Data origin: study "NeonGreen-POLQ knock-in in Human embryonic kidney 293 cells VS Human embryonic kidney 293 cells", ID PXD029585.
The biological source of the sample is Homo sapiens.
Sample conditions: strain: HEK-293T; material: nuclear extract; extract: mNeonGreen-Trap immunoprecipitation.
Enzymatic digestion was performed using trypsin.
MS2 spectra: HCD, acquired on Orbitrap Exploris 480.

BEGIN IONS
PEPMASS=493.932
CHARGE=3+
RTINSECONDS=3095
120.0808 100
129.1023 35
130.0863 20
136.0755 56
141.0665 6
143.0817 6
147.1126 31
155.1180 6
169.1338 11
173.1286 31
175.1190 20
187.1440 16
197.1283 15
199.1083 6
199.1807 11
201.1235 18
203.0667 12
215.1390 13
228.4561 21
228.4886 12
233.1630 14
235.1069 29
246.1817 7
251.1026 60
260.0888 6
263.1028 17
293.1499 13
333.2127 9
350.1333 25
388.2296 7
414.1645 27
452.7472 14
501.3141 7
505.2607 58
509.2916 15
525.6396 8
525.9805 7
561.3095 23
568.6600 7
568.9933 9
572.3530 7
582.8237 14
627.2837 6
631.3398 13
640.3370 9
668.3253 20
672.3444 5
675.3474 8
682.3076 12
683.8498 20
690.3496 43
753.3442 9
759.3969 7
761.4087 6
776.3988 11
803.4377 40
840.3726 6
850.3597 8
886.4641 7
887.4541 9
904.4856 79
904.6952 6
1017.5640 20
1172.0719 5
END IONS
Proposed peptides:
1. LSDFLTLEGRNSK, 99%
Mods: none
Chemical formula: C64H106N18O22
Share of listed intensity explained: 57%
Backbone bonds with an ion: 9 of 12
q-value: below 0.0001
Peak labels: 120.0808 immonium F, 129.1023 y1-H2O, 130.0863 y1-NH3, 147.1126 y1, 173.1286 a2, 187.1440 int LT-CO, 197.1283 int LT-H2O, 201.1235 b2, 203.0667 int SD, 215.1390 int LT, 235.1069 int DF-CO, 263.1028 int DF, 350.1333 int SDF, 452.7472 y8^2+, 509.2916 y9^2+, 561.3095 y5, 582.8237 y10^2+, 640.3370 y11^2+, 672.3444 y6-H2O, 675.3474 y12-NH3^2+, 683.8498 y12^2+, 690.3496 y6, 803.4377 y7, 886.4641 y8-H2O, 887.4541 y8-NH3, 904.4856 y8, 1017.5640 y9